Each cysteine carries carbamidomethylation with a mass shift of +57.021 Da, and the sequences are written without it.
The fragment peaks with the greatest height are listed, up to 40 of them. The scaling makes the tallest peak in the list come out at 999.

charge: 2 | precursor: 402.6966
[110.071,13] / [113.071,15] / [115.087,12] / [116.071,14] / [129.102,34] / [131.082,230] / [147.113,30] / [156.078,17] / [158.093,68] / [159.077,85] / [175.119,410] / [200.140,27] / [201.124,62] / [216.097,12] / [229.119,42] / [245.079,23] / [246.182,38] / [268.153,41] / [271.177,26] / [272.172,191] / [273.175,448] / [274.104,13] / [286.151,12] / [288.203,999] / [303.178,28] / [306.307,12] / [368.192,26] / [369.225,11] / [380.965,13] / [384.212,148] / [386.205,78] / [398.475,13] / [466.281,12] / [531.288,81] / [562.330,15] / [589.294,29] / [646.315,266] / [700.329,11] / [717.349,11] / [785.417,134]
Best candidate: SADEVQR
Est. probability: 0.98
Calculated mass: 803.3773 Da
Backbone bonds with an ion: 5 of 6
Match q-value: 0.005
Protein match: Heterogeneous nuclear ribonucleoprotein H (HNRNPH1, P31943)
Location: 23-29
Protein's organism: Homo sapiens
Cleavage: one end was not made by the enzyme
Order not fixed by the main ion series: E4-V5
Fragment matches:
[110.071,13] ? / [113.071,15] ? / [115.087,12] ? / [116.071,14] ? / [129.102,34] ? / [131.082,230] a2 / [147.113,30] ? / [156.078,17] ? / [158.093,68] y1-NH3 / [159.077,85] b2 / [175.119,410] y1 / [200.140,27] ? / [201.124,62] ? / [216.097,12] ? / [229.119,42] ? / [245.079,23] ? / [246.182,38] ? / [268.153,41] ? / [271.177,26] ? / [272.172,191] ? / [273.175,448] ? / [274.104,13] b3 / [286.151,12] y2-NH3 / [288.203,999] ? / [303.178,28] y2 / [306.307,12] ? / [368.192,26] ? / [369.225,11] ? / [380.965,13] ? / [384.212,148] ? / [386.205,78] ? / [398.475,13] ? / [466.281,12] ? / [531.288,81] y4 / [562.330,15] ? / [589.294,29] ? / [646.315,266] y5 / [700.329,11] y6-NH3 / [717.349,11] y6 / [785.417,134] ?

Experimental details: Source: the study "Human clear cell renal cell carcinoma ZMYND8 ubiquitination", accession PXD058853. The sample originates from Homo sapiens. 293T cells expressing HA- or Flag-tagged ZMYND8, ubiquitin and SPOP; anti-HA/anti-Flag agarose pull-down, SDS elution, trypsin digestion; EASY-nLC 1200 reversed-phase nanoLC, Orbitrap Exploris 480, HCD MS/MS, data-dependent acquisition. Sample conditions: strain: HEK293T; material: cell lysate immunoprecipitate; genotype: overexpression of tagged ZMYND8, ubiquitin and SPOP. Digestion: trypsin. Peaks come from MaxQuant's processed lists, in which most multiply charged fragments are given as 1+.